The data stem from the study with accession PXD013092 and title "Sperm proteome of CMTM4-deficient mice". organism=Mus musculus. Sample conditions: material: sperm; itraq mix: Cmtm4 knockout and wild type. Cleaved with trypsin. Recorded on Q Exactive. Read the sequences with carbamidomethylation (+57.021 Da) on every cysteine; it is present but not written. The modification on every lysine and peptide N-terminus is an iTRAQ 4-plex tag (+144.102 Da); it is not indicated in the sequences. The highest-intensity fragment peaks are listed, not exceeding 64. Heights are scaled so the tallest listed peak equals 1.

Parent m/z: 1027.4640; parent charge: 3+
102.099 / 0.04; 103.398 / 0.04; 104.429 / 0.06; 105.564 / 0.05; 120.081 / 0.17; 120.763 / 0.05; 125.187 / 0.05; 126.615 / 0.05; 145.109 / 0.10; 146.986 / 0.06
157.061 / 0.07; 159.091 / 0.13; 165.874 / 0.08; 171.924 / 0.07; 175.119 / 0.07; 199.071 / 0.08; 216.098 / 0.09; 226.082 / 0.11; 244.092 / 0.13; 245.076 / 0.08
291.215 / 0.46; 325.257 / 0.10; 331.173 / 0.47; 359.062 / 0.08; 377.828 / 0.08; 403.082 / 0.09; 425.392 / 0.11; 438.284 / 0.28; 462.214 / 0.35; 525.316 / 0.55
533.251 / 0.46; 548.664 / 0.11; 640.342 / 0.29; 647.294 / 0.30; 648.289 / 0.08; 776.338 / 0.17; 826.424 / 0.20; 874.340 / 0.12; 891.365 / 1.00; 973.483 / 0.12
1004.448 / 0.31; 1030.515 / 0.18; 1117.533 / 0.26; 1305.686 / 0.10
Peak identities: 291.215 (y1 +K); 438.284 (y2 +F); 525.316 (y3 +S); 640.342 (y4 +D); 826.424 (y5 +W); 973.483 (y6 +F); 1030.515 (y7 +G); 331.173 (b2 +AD); 462.214 (b3 +M); 533.251 (b4 +A); 647.294 (b5 +N); 776.338 (b6 +E); 891.365 (b7 +D); 1004.448 (b8 +L); 1117.533 (b9 +L); 874.340 (b7-NH3); 216.098 (int TN); 226.082 (int NE-H2O); 244.092 (int NE); 245.076 (int ED); 120.081 (immonium F); 159.091 (immonium W); 145.109 (whole tag)
Rank 1: ADMANEDLLSDGTNENESGFWDSFK 99%
PTMs: only the fixed ones
Chemical formula: C126[13C]6H194N32[15N]2O49S
Calculated mass: 3079.3597 Da
Explained intensity: 80%
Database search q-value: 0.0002
From protein: UDP-glucose:glycoprotein glucosyltransferase 1 (Uggt1, Q6P5E4)
Species: Mus musculus
Neutral mass: 3079.370 Da
Order not shown by the fragments: A1-D2, S10-S18